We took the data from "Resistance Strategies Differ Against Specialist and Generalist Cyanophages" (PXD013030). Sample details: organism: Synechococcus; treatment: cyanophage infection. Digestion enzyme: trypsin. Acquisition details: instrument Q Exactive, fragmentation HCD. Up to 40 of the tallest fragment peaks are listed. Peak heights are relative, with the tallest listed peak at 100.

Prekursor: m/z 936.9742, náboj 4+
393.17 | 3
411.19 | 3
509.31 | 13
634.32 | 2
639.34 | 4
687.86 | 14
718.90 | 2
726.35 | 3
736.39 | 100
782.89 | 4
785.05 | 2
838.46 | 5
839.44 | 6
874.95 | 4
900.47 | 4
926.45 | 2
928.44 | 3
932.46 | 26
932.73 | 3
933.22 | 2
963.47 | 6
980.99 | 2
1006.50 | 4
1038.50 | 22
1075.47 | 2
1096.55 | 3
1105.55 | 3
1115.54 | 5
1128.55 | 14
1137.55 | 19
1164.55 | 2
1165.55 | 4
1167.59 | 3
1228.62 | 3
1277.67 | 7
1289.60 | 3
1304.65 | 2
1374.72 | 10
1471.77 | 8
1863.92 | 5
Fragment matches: y5 at 509.31 | y8 at 838.46 | y12 at 1277.67 | y12²⁺ at 639.34 | y13 at 1374.72 | y13²⁺ at 687.86 | y14 at 1471.77 | y14²⁺ at 736.39 | b8 at 926.45 | b10 at 1167.59 | b11 at 1304.65 | b12²⁺ at 726.35 | b13²⁺ at 782.89 | b14²⁺ at 839.44 | b15²⁺ at 874.95 | b16 at 1863.92 | b16²⁺ at 932.46 | b17²⁺ at 980.99 | b18²⁺ at 1038.50 | b20²⁺ at 1137.55 | b20-H2O²⁺ at 1128.55 | int. PDPT at 411.19 | int. PPPE[Carbamidomethyl]GV at 634.32
Candidate: DSERPEIVLQHM[Oxidation]LIADPDPTPPPE[Carbamidomethyl]GVSLEPPAPK (prob. 35%)